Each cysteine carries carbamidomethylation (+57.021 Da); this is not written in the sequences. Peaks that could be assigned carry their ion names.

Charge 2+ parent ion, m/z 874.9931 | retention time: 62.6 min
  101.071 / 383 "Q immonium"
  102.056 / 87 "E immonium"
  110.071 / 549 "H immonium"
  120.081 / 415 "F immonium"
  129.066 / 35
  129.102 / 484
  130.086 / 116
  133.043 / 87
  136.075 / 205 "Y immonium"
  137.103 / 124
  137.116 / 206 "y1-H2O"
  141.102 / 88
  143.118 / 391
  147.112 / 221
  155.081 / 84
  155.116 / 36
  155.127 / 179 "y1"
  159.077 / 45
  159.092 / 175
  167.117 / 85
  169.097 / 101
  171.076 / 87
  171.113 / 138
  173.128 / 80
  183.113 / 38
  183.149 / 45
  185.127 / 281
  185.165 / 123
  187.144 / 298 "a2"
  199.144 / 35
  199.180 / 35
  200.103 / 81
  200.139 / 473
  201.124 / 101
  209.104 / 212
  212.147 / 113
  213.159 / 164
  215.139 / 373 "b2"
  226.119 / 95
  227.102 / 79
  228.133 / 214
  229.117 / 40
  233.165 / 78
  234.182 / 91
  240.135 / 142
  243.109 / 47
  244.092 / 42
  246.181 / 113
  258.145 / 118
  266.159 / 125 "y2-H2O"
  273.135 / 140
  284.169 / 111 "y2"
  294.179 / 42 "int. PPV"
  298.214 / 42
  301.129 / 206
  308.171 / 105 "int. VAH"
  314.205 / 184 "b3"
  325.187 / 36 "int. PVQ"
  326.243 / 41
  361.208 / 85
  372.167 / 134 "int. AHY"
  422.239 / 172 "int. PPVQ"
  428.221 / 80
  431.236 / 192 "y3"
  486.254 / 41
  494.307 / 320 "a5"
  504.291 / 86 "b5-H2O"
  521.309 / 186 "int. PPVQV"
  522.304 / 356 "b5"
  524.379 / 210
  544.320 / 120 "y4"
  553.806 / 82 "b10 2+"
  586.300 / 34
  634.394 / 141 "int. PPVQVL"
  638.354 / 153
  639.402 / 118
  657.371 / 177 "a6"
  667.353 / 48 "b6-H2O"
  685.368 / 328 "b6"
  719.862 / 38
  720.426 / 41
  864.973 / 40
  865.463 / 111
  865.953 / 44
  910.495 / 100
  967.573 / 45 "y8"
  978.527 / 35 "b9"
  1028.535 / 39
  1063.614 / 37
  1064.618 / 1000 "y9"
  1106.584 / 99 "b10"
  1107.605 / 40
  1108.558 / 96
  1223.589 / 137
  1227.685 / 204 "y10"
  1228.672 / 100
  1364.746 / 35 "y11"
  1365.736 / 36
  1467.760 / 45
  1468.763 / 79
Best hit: TLVAHYPPVQVLFEK(+8.01)
Posterior probability: 99%
Modifications: a heavy SILAC label on K15
Matched intensity: 49%
Bonds covered: 12 of 14
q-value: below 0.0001
Source protein: DNA mismatch repair protein Msh6 (MSH6, P52701)
Protein positions: 584-598

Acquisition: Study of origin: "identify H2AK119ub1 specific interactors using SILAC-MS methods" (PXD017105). Species of origin: Homo sapiens. Enzyme used for proteolysis: trypsin. Mass spectrometer: Q Exactive. Fragmentation method: HCD.